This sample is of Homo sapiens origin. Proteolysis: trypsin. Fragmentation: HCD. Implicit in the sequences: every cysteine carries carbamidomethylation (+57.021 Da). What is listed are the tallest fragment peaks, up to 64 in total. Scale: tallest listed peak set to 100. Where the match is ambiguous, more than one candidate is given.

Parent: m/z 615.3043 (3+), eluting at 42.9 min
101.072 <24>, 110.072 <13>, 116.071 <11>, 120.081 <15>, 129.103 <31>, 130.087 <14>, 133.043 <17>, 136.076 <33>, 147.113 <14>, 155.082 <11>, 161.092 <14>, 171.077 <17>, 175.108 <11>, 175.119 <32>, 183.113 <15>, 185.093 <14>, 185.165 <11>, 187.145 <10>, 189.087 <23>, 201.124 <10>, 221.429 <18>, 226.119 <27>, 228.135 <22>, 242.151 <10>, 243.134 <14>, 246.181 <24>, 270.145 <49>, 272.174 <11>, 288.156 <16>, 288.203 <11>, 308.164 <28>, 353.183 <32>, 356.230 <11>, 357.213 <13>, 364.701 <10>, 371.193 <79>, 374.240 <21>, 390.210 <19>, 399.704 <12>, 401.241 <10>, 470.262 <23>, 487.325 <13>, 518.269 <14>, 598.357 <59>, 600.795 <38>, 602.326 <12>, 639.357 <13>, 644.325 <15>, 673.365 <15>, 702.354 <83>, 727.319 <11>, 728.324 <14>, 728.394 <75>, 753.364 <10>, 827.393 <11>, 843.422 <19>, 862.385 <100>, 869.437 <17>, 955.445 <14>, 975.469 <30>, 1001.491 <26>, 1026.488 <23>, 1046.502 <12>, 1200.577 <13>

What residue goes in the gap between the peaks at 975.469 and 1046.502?
A difference of 71.033 is observed; it matches alanine (A), residue mass 71.037.

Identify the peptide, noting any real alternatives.
STVIENPGALCSPQSQR 99%

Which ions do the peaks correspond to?
* 862.385 = y7
* 702.354 = y6
* 270.145 = b3-H2O
* 600.795 = y11^2+
* 175.119 = y1
* 975.469 = y8
* 308.164 = y5^2+
* 226.119 = int. PGA
* 101.072 = imm(Q)
* 189.087 = b2
* 390.210 = y3
* 133.043 = imm(C(cam))
* 869.437 = b9
* 171.077 = b2-H2O
* 288.156 = b3
* 644.325 = b6
* 518.269 = y4
* 161.092 = a2
* 1200.577 = y11
* 1046.502 = y9
* 401.241 = b4
* 242.151 = int. GAL

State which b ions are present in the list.
b2, b3, b4, b6 and b9.

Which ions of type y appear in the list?
y1, y3, y4, y5, y6, y7, y8, y9 and y11.

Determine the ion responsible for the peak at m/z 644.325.
The signal at m/z 644.325 is annotated b6: the first 6 residues (STVIEN), charge 1+.

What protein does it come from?
Tyrosine-protein kinase FRK (FRK, P42685), residues 26 to 42.